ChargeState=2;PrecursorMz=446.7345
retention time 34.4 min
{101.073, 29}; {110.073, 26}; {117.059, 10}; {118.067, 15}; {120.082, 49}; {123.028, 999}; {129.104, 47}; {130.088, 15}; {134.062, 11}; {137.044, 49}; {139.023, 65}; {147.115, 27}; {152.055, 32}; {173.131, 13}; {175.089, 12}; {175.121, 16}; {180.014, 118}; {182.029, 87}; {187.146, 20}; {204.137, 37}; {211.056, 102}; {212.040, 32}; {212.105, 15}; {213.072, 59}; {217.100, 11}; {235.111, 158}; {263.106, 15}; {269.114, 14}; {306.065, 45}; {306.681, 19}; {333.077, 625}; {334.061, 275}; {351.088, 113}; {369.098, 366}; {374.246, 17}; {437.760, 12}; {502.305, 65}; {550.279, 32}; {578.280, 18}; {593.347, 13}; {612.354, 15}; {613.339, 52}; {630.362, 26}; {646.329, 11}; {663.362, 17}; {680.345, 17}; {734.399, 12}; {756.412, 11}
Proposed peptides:
  DFQGAGLGK [0.90]
Modifications: none | Theoretical neutral mass: 891.4450 Da | Bond coverage: 5 of 8 | Source protein: GNAT family N-acetyltransferase (KII88_06855, A0AB35G0J9) | Measured neutral mass: 891.454 Da
Fragment annotation: y1 (147.115) | y2 (204.137) | y4 (374.246) | y6 (502.305) | y7 (630.362) | b2 (263.106) | y1-H2O (129.104) | y1-NH3 (130.088) | y7-NH3 (613.339) | a2 (235.111) | imm. Q (101.073) | imm. F (120.082)

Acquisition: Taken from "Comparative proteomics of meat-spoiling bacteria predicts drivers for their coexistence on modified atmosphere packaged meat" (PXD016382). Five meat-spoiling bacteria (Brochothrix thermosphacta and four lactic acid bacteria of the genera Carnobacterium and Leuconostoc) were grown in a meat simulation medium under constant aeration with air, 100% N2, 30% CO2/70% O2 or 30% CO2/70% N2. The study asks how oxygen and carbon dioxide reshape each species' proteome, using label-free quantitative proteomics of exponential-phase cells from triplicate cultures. The sample: material: bacterial cells; medium: meat simulation medium; time: exponential growth phase. Protease used: trypsin. The spectra come from Q Exactive HF-X, and fragmentation was by HCD.